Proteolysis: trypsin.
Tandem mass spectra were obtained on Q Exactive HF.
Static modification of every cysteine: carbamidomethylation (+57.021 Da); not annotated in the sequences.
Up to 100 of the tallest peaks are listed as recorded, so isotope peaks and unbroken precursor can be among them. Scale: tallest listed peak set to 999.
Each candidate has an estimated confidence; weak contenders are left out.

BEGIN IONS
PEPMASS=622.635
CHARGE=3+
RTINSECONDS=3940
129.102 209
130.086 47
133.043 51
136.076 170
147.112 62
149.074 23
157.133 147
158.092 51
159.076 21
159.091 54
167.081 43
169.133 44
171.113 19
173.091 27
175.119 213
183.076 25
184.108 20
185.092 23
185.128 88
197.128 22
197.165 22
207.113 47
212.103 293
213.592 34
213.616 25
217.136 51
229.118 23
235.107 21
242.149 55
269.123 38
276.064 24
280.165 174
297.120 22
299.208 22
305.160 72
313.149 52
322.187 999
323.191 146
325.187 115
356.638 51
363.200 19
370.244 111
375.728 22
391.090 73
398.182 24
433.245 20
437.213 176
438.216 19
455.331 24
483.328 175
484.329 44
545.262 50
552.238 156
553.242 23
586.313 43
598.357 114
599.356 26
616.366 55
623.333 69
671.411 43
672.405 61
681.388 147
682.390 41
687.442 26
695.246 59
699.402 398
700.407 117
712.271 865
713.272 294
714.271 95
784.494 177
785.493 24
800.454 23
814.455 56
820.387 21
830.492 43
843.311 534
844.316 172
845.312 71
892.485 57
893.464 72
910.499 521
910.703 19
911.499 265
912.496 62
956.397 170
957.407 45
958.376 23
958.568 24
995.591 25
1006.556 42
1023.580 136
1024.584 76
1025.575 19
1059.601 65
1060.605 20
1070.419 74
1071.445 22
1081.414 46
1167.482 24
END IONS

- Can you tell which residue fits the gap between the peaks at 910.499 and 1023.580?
  Here the gap is 113.081, a match for leucine or isoleucine (L/I) with its residue mass of 113.084.

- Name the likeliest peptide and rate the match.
  KGLAIDTPNLMCDDFR [0.99]

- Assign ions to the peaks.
  - 133.043: imm C(cam)
- 157.133: int(LA-CO)
- 158.092: y1-NH3
- 171.113: int(GL)
- 175.119: y1
- 184.108: int(PN-CO)
- 185.128: int(LA)
- 212.103: int(PN)
- 229.118: int(ID)
- 242.149: int(GLA)
- 276.064: int(CD)
- 299.208: b3
- 305.160: y2-NH3
- 313.149: int(TPN)
- 322.187: y2
- 323.191: y2 M+1
- 325.187: int(PNL)
- 356.638: y5^2
- 370.244: b4
- 391.090: int(CDD)
- 437.213: y3
- 438.216: y3 M+1
- 455.331: a5
- 483.328: b5
- 484.329: b5 M+1
- 552.238: y4
- 553.242: y4 M+1
- 598.357: b6
- 599.356: b6 M+1
- 671.411: a7
- 681.388: b7-H2O
- 682.390: b7-H2O M+1
- 695.246: y5-NH3
- 699.402: b7
- 700.407: b7 M+1
- 712.271: y5
- 713.272: y5 M+1
- 714.271: y5 M+2
- 843.311: y6
- 844.316: y6 M+1
- 845.312: y6 M+2
- 892.485: b9-H2O
- 893.464: b9-NH3
- 910.499: b9
- 911.499: b9 M+1
- 912.496: b9 M+2
- 956.397: y7
- 957.407: y7 M+1
- 995.591: a10
- 1006.556: b10-NH3
- 1023.580: b10
- 1024.584: b10 M+1
- 1167.482: y9

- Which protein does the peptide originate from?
  Asl1-like glycosyl hydrolase catalytic domain-containing protein (DPMN_048443, A0A9D4DA12), residues 22 to 37.

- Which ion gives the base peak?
  m/z 322.187 is assigned as y2, that is, the last 2 residues (FR), charge 1+.